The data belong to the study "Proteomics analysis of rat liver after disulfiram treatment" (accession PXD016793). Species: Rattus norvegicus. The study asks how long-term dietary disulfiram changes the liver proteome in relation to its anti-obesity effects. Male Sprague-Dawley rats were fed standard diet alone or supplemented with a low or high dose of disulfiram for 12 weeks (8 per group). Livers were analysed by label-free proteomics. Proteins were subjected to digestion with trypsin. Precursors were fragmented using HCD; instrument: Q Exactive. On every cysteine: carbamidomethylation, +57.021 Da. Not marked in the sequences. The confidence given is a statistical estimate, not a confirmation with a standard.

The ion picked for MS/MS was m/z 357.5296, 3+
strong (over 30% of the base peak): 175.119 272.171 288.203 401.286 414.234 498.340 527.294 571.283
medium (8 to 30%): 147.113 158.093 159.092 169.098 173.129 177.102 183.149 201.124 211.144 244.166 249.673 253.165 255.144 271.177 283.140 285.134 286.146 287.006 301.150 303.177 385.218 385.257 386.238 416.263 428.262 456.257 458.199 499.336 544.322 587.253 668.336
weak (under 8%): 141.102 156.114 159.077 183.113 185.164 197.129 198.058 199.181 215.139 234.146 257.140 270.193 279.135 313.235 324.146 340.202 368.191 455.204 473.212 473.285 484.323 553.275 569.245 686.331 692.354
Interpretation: HFTSNVLPR, probability 99%
Monoisotopic mass: 1069.5669 Da
Explained intensity: 34%
Bond coverage: 6 of 8
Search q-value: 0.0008
From protein: 1,4-alpha-glucan branching enzyme (Gbe1, A0A0G2JTB2)
Position in protein: 218-226
Neutral mass: 1069.567 Da
Peak identities:
175.119  y1
272.171  y2
414.234  internal-SNVL
285.134  b2
385.257  y3
385.218  y7-NH3++
255.144  y2-NH3
587.253  b5
158.093  y1-NH3
301.150  internal-SNV
283.140  internal-SNV-H2O
455.204  b4-H2O
484.323  y4
686.331  b6
473.212  b4
569.245  b5-H2O
257.140  a2
Apparently also in the isolation window: LRDADPILR, charge 3, m/z 356.88; its peaks: b2 270.193, y2 288.203, y3 401.286, b4 456.257, y4 498.340, b5 571.283, b6 668.336